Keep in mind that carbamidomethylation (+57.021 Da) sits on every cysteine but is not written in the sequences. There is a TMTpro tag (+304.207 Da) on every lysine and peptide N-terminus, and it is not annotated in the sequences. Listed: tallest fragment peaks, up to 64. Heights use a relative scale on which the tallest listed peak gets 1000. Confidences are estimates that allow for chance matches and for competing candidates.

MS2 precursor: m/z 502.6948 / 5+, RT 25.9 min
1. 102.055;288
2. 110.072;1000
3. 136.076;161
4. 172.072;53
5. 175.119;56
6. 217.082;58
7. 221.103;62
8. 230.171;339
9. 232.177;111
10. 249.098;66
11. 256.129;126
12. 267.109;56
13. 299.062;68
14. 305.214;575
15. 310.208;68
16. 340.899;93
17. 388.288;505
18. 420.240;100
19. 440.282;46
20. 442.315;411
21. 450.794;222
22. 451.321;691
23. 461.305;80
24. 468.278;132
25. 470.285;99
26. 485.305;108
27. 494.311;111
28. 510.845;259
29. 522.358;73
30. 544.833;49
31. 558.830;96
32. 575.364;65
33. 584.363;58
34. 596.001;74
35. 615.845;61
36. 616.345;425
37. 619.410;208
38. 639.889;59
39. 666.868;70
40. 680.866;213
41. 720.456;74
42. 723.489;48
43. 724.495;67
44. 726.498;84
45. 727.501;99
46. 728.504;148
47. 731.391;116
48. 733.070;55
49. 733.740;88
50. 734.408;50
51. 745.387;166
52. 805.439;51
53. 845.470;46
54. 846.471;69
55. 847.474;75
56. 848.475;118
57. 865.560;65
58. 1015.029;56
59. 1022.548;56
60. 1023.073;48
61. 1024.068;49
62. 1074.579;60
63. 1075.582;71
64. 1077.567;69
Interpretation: YKSEDEEHKK (very high, 99%)
PTMs: only the fixed ones
Elemental formula: C87[13C]28H185N19[15N]8O33
Theoretical neutral mass: 2508.4330 Da
Matched intensity: 58%
Bond coverage: 9 of 9
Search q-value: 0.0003
Order not fixed by the main ion series: none
Peaks accounted for: imm E at 102.055; imm H at 110.072; imm Y at 136.076; int. SE at 217.082; int. EH-H2O at 249.098; int. EH at 267.109; tag ion at 305.214; y3+++ at 340.899; a1 at 440.282; y2++ at 442.315; b2++ at 450.794; y1 at 451.321; b1 at 468.278; b3-H2O++ at 485.305; b3++ at 494.311; y3++ at 510.845; b4++ at 558.830; y4++ at 575.364; b5++ at 616.345; y5++ at 639.889; b6++ at 680.866; b7++ at 745.387; y8++ at 805.439

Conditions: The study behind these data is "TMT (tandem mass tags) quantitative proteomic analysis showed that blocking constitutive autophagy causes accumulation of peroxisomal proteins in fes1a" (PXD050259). This one is from Arabidopsis thaliana. The peptides come from proteins digested with trypsin. Fragment spectra were generated by HCD and measured on Q Exactive HF.